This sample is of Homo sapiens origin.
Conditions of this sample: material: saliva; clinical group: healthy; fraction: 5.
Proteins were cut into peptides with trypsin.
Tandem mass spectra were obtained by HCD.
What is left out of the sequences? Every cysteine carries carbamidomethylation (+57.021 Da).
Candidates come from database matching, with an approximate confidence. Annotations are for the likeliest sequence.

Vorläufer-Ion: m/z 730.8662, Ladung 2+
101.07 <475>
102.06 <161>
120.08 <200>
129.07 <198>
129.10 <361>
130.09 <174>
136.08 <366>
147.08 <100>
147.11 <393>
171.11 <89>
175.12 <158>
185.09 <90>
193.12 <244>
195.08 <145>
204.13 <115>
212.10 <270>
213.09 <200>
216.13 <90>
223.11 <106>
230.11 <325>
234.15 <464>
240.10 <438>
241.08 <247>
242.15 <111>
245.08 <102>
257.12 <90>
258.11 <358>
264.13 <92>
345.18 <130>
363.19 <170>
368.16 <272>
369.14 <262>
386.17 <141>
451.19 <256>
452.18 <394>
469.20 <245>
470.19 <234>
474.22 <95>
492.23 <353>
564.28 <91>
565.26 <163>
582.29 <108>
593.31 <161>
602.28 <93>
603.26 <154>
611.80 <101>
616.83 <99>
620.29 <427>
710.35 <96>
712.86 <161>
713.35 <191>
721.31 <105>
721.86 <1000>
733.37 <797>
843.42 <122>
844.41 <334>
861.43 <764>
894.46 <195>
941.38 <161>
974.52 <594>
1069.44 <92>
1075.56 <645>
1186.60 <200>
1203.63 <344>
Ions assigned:
* 147.11 = y1 +K
* 234.15 = y2 +S
* 363.19 = y3 +E
* 492.23 = y4 +E
* 620.29 = y5 +Q
* 733.37 = y6 +L
* 861.43 = y7 +Q
* 974.52 = y8 +L
* 1075.56 = y9 +T
* 1203.63 = y10 +Q
* 258.11 = b2 +QQ[+0.9840]
* 386.17 = b3 +Q
* 129.10 = y1-H2O
* 130.09 = y1-NH3
* 216.13 = y2-H2O
* 345.18 = y3-H2O
* 474.22 = y4-H2O
* 602.28 = y5-H2O
* 603.26 = y5-NH3
* 843.42 = y7-H2O
* 844.41 = y7-NH3
* 1186.60 = y10-NH3
* 593.31 = y10-H2O 2+
* 240.10 = b2-H2O
* 241.08 = b2-NH3
* 368.16 = b3-H2O
* 369.14 = b3-NH3
* 469.20 = b4-H2O
* 470.19 = b4-NH3
* 582.29 = b5-H2O
* 710.35 = b6-H2O
* 101.07 = a1
* 230.11 = a2
* 721.86 = p-H2O 2+
* 242.15 = int. LQ
* 102.06 = immonium E
Interpretation: QQ[+0.9840]QTLQLQEESK
Probability correct: 0.65
Alternatives: Q[+0.9840]QQTLQLQEESK (confidence 0.35)
These differ only in where the modification sits.
Protein match: Envoplakin (EVPL, Q92817) | Organism: Homo sapiens